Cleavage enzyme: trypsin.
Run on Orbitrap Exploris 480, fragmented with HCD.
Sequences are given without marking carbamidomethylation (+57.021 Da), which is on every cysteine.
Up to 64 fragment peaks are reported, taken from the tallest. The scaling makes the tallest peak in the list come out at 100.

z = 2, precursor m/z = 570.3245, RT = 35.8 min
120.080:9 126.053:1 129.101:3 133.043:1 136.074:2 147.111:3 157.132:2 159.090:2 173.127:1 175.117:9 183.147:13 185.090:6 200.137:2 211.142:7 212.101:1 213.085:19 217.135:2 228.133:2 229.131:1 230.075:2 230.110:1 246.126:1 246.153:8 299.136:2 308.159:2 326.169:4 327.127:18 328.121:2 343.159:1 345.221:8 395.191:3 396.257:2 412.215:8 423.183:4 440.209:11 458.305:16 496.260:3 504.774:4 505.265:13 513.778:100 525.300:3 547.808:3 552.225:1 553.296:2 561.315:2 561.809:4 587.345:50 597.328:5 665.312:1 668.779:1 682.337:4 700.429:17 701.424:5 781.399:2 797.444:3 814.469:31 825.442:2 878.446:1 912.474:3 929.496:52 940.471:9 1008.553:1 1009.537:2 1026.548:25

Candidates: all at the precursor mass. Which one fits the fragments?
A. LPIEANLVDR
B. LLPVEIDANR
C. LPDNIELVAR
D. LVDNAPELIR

C: LPDNIELVAR. Tally of matched b and y ions: 5 for A, 3 for B, 15 for C and 3 for D.

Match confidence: 99%
Identified fragments:
175.12: y1+ +R
246.15: y2+ +A
345.22: y3+ +V
458.31: y4+ +L
587.35: y5+ +E
700.43: y6+ +I
814.47: y7+ +N
929.50: y8+ +D
1026.55: y9+ +P
513.78: y9++
211.14: b2+ +LP
326.17: b3+ +D
440.21: b4+ +N
553.30: b5+ +I
682.34: b6+ +E
229.13: y2-NH3+
797.44: y7-NH3+
912.47: y8-NH3+
504.77: y9-H2O++
505.27: y9-NH3++
308.16: b3-H2O+
423.18: b4-NH3+
665.31: b6-NH3+
183.15: a2+
412.22: a4+
525.30: a5+
561.32: prec-H2O++
561.81: prec-NH3++
185.09: internal PD-CO
200.14: internal NI-CO
213.09: internal PD
228.13: internal NI
230.08: internal DN
327.13: internal PDN
343.16: internal DNI